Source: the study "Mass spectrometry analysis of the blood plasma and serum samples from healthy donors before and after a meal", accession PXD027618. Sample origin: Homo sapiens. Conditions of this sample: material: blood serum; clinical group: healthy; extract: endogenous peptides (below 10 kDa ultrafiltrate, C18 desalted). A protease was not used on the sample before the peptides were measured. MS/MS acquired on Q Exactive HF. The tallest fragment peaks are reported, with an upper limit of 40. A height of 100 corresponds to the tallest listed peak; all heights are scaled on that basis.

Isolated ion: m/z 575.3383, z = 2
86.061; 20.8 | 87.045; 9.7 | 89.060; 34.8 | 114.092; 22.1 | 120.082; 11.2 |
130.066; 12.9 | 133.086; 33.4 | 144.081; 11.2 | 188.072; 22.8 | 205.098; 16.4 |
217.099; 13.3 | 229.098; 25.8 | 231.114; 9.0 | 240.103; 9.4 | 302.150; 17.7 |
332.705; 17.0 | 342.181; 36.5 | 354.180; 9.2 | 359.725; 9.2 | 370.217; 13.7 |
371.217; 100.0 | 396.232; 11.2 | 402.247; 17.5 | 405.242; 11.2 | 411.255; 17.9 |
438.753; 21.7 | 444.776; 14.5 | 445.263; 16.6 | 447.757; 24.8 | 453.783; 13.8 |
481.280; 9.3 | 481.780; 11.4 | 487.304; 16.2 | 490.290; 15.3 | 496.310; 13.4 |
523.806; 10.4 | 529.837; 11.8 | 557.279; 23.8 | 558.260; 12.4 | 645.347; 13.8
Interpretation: not identified
Neutral mass: 1148.662 Da